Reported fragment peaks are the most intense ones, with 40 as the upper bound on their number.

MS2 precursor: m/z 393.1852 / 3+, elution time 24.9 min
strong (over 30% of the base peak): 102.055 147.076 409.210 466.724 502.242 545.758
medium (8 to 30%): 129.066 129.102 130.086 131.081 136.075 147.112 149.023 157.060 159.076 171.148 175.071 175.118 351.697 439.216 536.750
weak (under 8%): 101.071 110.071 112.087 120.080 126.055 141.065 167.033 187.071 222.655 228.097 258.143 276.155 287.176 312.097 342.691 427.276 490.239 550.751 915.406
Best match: SSADDEELRR - near certain
Mods: none
Elemental formula: C45H76N16O21
Calculated monoisotopic mass: 1176.5371 Da
Precursor error: -2.8 ppm
Share of listed intensity explained: 71%
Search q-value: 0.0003
Precursor neutral mass: 1176.534 Da
Residues the ladder does not order: L8-R9
Labelled peaks: y1 at 175.12, y3++ at 222.66, y4++ at 287.18, y5++ at 351.70, y6++ at 409.21, y7++ at 466.72, y8++ at 502.24, y9++ at 545.76, b2 at 175.07, y3-NH3 at 427.28, y5-H2O++ at 342.69, y7-NH3 at 915.41, y9-H2O++ at 536.75, b2-H2O at 157.06, b3-H2O at 228.10, a2 at 147.08, internal SA-CO at 131.08, internal SA-H2O at 141.07, internal SA at 159.08, internal AD at 187.07, imm. E at 102.06, imm. R-NH3 at 112.09

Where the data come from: Sample source (organism): Arabidopsis thaliana. Recorded for this sample: material: root culture anti-GFP immunoprecipitate; genotype: pMDS1-SHR (GFP negative control line). Proteins were proteolysed with trypsin. Which instrument? Q Exactive.